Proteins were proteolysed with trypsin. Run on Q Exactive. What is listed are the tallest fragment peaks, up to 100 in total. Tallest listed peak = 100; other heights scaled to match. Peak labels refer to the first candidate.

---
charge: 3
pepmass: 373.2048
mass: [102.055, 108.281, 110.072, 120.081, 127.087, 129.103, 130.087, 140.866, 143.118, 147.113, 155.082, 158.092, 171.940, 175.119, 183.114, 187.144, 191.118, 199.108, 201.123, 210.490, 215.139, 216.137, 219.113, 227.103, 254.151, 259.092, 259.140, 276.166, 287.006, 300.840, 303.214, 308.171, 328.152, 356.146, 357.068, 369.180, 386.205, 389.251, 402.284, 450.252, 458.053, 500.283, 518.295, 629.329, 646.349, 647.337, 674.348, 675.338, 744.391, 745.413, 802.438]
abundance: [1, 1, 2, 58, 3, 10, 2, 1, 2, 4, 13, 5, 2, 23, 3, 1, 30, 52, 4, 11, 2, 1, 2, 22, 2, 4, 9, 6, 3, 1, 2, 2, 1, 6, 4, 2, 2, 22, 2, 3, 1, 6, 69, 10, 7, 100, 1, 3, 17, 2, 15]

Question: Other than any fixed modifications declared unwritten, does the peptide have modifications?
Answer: No, none.

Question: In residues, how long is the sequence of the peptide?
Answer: Residues: 10.

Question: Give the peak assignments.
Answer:
102.055,immonium E
120.081,immonium F
129.103,y1-18
130.087,y1-17
147.113,y1
191.118,a2
219.113,b2
254.151,internal-PGV
303.214,y2
402.284,y3
450.252,y8^2
629.329,y5-17
646.349,y5
745.413,y6
802.438,y7

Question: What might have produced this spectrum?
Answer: AFPGVDEVRK (almost certain, 99%)

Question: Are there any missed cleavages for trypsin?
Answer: The sequence shows 1: after R9.

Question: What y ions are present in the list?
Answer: y1, y2, y3, y5, y6, y7 and y8.

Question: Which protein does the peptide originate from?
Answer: Bis(5'-nucleosyl)-tetraphosphatase, symmetrical (yqeK, P54456), residues 134 to 143.